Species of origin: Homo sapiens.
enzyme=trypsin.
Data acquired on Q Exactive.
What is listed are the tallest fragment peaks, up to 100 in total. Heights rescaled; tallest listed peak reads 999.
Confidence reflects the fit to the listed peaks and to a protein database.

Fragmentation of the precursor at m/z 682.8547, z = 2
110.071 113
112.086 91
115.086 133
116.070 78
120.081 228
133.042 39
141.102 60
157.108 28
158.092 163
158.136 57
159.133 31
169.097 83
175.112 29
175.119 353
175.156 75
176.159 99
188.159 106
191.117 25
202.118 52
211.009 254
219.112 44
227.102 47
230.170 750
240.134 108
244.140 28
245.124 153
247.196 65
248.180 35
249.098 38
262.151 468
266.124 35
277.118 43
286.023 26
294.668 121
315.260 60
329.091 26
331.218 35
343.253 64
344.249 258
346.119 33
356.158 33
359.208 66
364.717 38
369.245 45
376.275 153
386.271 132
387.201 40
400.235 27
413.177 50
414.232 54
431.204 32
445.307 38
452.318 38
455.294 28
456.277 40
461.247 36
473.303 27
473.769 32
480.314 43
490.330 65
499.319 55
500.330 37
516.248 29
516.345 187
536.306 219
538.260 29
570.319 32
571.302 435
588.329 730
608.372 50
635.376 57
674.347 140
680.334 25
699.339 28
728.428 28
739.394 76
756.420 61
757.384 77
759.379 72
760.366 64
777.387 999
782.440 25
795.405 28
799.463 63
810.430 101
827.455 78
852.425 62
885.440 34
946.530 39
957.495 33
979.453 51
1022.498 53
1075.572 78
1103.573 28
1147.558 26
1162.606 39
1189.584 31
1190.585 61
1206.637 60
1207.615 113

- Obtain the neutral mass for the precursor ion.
  (m/z − 1.00728) × 2 = 1363.695 Da.

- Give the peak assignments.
  y1 +R = 175.119, y2 +S = 262.151, y4 +FE = 538.260, y6 +AA = 680.334, y7 +P = 777.387, y9 +SD = 979.453, b1 +[+229.1629]-R = 386.271, b2 +S = 473.303, b3 +D = 588.329, b5 +PA = 756.420, b6 +A = 827.455, b6^2 = 414.232, b8 +FE = 1103.573, y1-18 = 157.108, y1-17 = 158.092, y2-18 = 244.140, y2-17 = 245.124, y7-18 = 759.379, y7-17 = 760.366, b2-18 = 455.294, b2-17 = 456.277, b3-18 = 570.319, b3-17 = 571.302, b5-17 = 739.394, b6-17 = 810.430, b7-17 = 957.495, a2 = 445.307, a5 = 728.428, a6 = 799.463, a8 = 1075.572, parent-17^2 = 674.347, internal PA-28 = 141.102, internal PA = 169.097, internal AF-28 = 191.117, internal AF = 219.112, internal PAA = 240.134, internal FE = 277.118, internal PAAF = 387.201, internal PAAFE = 516.248, R-17 immonium = 112.086, F immonium = 120.081, cleaved tag = 230.170

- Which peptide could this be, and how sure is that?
  [+229.1629]-RSDPAAFESR (90%)

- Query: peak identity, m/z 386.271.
  m/z 386.271 = b1; the first residue (R), charge 1+.